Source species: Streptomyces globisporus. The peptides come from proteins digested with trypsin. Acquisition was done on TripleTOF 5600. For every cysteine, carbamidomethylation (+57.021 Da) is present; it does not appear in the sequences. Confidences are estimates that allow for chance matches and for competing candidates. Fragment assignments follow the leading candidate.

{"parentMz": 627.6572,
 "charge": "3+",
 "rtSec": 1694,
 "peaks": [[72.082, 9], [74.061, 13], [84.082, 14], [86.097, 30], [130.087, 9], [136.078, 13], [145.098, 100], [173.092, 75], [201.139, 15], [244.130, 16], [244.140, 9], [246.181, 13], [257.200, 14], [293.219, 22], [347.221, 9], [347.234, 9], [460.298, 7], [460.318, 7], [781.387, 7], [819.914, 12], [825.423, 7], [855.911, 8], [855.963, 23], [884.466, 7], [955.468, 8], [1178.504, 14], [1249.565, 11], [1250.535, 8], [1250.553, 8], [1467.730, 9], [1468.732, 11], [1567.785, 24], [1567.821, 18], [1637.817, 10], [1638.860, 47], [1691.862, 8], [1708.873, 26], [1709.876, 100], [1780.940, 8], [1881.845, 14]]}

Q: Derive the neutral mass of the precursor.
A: The neutral mass is 1879.950 Da, from (m/z − 1.00728) × 3.

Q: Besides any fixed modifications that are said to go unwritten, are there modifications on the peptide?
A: Nope.

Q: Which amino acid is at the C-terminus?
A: K (lysine).

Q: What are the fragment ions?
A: immonium V = 72.08, y1^2+ = 74.06, immonium K-NH3 = 84.08, immonium L/I = 86.10, y1-NH3 = 130.09, immonium Y = 136.08, a2 = 145.10, b2 = 173.09, b3 = 244.13, y2 = 246.18, y3 = 347.23, y4 = 460.32, y7 = 825.42, y12 = 1467.73, y12 M+1 = 1468.73, y14 = 1637.82, y15-NH3 = 1691.86, y15 = 1708.87

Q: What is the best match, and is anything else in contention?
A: TAAAVEREVESYDLTVK
P(correct): 99%